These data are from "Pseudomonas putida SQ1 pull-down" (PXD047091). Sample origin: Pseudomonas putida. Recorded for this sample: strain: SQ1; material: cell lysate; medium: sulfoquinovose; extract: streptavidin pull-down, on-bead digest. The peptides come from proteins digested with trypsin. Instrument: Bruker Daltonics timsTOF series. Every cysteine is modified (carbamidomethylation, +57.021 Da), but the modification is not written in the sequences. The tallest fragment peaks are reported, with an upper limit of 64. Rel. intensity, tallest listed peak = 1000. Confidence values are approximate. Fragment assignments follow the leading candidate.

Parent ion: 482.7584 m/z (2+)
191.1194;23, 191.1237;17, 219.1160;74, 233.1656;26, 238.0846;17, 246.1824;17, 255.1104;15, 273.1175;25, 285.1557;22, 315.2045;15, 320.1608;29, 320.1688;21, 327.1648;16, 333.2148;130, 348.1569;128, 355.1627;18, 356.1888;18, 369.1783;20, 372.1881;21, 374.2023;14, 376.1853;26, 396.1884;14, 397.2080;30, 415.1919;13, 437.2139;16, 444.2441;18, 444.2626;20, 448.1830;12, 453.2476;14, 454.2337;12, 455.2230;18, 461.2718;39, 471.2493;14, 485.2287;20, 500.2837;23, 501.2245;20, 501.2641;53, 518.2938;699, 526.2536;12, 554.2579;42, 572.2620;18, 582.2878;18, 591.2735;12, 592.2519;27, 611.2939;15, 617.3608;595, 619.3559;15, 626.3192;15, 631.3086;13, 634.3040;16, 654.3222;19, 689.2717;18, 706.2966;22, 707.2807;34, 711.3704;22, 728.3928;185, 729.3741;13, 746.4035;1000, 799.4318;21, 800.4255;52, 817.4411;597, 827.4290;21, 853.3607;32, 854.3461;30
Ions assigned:
| m/z | ion |
|---|---|
| 746.4035 | y7 |
| 518.2938 | y5 |
| 817.4411 | y8 |
| 617.3608 | y6 |
| 728.3928 | y7-H2O |
| 333.2148 | y3 |
| 348.1569 | b3 |
| 219.1160 | b2 |
| 501.2641 | y5-NH3 |
| 800.4255 | y8-NH3 |
| 461.2718 | y4 |
| 320.1608 | a3 |
| 273.1175 | internal-GQS |
| 500.2837 | y5-H2O |
| 191.1194 | a2 |
| 285.1557 | internal-VGQ |
| 799.4318 | y8-H2O |
| 372.1881 | internal-VGQS |
| 444.2441 | y4-NH3 |
| 246.1824 | y2 |
| 255.1104 | internal-GQS-H2O |
| 315.2045 | y3-H2O |
| 729.3741 | y7-NH3 |
Putative peptide: FAEVGQSVK, 0.99
Formula: C43H69N11O14
Monoisotopic mass: 963.5025 Da
Precursor mass error: -0.3 ppm
Intensity explained: 83%
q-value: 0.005
Peptide ends: one end was not made by the enzyme